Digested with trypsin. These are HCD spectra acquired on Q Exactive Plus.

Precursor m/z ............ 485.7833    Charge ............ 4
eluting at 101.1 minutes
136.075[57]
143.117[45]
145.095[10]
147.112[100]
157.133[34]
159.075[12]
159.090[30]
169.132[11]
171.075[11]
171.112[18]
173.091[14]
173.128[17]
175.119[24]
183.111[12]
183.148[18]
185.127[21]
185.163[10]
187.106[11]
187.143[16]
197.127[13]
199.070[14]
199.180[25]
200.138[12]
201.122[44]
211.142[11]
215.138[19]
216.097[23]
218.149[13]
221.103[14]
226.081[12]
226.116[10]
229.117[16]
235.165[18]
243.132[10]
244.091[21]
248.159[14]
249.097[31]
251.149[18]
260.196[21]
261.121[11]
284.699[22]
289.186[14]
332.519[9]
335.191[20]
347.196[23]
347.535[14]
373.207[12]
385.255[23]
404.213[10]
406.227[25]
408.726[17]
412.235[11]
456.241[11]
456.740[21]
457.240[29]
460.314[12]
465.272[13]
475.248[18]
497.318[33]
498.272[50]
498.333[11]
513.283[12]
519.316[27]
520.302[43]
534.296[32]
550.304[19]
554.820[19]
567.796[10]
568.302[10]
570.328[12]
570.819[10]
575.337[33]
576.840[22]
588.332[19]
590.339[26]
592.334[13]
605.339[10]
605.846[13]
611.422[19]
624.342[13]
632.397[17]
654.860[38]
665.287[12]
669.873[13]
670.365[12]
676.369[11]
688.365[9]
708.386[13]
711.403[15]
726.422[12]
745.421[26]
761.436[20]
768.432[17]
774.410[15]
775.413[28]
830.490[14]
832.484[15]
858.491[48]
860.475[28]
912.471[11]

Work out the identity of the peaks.
147.112: y1 +K, 248.159: y2 +T, 335.191: y3 +S, 406.227: y4 +A, 519.316: y5 +L, 632.397: y6 +I, 761.436: y7 +E, 249.097: b2 +[Gln->pyro-Glu]-QH, 373.207: b7++, 858.491: b8 +I, 498.272: b9++ +H, 332.519: b9+++, 554.820: b10++ +L, 590.339: b11++ +A, 654.860: b12++ +E, 711.403: b13++ +I, 221.103: a2

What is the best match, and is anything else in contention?
[Gln->pyro-Glu]-QHVGIRAIHLAEILASTK
Conf.: 99%